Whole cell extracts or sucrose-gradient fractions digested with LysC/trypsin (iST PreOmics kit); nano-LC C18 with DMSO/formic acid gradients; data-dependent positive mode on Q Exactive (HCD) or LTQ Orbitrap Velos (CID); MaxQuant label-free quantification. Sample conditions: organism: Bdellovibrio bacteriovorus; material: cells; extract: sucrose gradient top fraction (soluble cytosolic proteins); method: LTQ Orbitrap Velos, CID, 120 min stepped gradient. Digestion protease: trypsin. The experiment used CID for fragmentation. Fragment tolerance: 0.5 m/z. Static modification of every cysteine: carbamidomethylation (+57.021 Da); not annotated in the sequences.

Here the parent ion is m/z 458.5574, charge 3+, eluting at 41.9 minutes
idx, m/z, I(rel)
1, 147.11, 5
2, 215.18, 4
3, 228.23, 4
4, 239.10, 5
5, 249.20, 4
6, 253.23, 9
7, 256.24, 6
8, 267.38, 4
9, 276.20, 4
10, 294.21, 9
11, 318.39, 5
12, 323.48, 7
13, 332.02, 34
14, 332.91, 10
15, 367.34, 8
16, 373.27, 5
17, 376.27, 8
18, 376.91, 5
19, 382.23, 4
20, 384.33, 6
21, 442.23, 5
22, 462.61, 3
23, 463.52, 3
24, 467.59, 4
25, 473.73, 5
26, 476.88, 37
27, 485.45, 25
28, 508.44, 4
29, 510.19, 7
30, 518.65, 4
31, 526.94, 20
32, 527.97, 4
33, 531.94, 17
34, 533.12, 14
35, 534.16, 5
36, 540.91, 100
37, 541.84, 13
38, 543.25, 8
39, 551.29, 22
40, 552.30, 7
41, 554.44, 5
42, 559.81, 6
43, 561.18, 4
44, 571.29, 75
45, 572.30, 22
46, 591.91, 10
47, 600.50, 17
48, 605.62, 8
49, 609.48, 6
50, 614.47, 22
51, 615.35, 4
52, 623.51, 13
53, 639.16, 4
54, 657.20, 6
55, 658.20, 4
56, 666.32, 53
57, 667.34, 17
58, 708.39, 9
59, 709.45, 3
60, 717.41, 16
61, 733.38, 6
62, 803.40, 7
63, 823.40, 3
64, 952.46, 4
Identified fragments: 147.11 y1+ +K, 294.21 y2+ +F, 551.29 y4+ +EQ, 666.32 y5+ +D, 803.40 y6+ +H, 559.81 y8++ +WE, 609.48 y9++ +V, 256.24 b2+ +RV, 442.23 b3+ +W, 571.29 b4+ +E, 708.39 b5+ +H, 823.40 b6+ +D, 952.46 b7+ +E, 476.88 b7++, 540.91 b8++ +Q, 614.47 b9++ +F, 600.50 y9-H2O++, 531.94 b8-H2O++, 228.23 a2+, 552.30 y4+ M+1, 572.30 b4+ M+1, 667.34 y5+ M+1, 709.45 b5+ M+1
Peptide candidates:
  RVWEHDEQFK [0.99]
Mods: none | Theoretical neutral mass: 1372.6524 Da | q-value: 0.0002 | Protein: AMP nucleosidase (B9G79_12580, A0A1Z3NA88) | Position in protein: 162-171 | Taxon: Bdellovibrio bacteriovorus | Precursor neutral mass: 1372.650 Da | Order not shown by the fragments: none